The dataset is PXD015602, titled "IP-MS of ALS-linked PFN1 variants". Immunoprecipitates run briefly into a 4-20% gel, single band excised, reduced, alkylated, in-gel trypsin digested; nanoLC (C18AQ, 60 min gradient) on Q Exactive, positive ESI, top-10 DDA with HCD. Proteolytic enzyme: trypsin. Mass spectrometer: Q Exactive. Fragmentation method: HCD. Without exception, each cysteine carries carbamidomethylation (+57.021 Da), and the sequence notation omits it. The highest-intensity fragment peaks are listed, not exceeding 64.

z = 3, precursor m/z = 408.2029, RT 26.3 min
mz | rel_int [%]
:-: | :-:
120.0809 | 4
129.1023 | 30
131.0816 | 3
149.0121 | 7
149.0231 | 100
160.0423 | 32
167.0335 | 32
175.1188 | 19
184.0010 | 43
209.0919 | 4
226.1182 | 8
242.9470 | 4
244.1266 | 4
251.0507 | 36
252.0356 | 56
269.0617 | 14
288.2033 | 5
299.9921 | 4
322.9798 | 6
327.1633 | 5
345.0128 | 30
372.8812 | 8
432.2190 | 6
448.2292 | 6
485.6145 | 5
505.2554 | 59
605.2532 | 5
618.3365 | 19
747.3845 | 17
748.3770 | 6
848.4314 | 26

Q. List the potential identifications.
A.
  MDKTELGCLR, probability 99%

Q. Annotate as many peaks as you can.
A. 175.1188 y1 | 288.2033 y2 | 448.2292 y3 | 505.2554 y4 | 605.2532 b5 | 618.3365 y5 | 747.3845 y6 | 848.4314 y7